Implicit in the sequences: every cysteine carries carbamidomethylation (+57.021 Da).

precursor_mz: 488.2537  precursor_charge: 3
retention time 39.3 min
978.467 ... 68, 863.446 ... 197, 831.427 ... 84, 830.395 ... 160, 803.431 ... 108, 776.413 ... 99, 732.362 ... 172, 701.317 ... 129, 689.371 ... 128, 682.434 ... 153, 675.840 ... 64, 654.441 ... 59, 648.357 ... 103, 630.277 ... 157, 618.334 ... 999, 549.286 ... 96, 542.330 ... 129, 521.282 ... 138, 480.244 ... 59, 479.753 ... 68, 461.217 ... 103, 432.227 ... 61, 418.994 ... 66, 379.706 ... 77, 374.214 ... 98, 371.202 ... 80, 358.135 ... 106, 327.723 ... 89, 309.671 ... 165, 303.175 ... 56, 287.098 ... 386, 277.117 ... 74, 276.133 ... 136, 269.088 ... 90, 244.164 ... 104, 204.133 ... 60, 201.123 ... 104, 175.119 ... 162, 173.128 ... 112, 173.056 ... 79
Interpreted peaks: y2 +GK = 204.133, y6 = 542.330, b3 +RVD = 371.202, b7 2+ = 461.217
Candidates, best first:
  RVDFCKDPGAIGK - probable
PTMs: only the fixed ones
Chemical formula: C63H103N19O19S
Theoretical neutral mass: 1461.7398 Da
Matched intensity: 7%
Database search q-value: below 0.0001
Observed mass: 1461.739 Da
Stretches of unproven order: R1-D3, F4-D7, P8-I11, G12-K13
Probably mixed in: DGNAPFAQR, charge 2, m/z 488.24; its peaks: b2 = 173.056, y1 = 175.119, b3 = 287.098, y2 = 303.175, b4 = 358.135, y3 = 374.214, y4 = 521.282, y5 = 618.334, y6 = 689.371

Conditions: The sample derives from Cricetulus griseus. Sample details: strain: CHO-K1 (monoclonal antibody producing); material: cells; medium: SFM-II; treatment: 37 °C (no shift). Protease for the digest: trypsin. Data were collected with HCD fragmentation on Orbitrap Eclipse.